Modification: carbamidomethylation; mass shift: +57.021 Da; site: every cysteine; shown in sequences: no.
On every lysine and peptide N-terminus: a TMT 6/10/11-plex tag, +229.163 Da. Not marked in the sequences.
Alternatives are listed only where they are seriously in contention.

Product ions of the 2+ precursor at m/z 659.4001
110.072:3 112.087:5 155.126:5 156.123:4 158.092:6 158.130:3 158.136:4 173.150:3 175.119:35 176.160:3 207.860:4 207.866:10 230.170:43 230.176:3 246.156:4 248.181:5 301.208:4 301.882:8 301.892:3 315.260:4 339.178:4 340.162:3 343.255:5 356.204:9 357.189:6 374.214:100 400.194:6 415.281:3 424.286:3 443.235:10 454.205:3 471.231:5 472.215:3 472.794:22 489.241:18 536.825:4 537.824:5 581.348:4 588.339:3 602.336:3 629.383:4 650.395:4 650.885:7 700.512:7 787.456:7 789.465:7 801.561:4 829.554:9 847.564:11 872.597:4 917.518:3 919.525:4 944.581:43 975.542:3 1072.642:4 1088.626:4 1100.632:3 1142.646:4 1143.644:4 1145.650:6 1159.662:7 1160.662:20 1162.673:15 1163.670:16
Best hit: LKEENAR (95%)
Mods: only the fixed ones
Chemical formula: C51[13C]8H102N14[15N]2O17
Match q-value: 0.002
From protein: Coiled-coil domain-containing protein 89 (Ccdc89, Q9DA73)
Residues: 146-152
Species: Mus musculus
Observed mass: 1316.786 Da
Fragment annotation:
ion	m/z
Imm-R-NH3	112.087
y1-NH3	158.092
y1	175.119
whole tag	230.170
y2	246.156
a1	315.260
b1	343.255
y4-H2O	471.231
y4-NH3	472.215
y4	489.241
b5²⁺	536.825
parent-H2O²⁺	650.395
parent-NH3²⁺	650.885
b2	700.512
a3	801.561
b3	829.554
y6	975.542
b5	1072.642

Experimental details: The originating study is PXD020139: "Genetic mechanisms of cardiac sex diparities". Source organism: Mus musculus. Proteins were proteolysed with trypsin. Instrument = Q Exactive HF; fragmentation = HCD.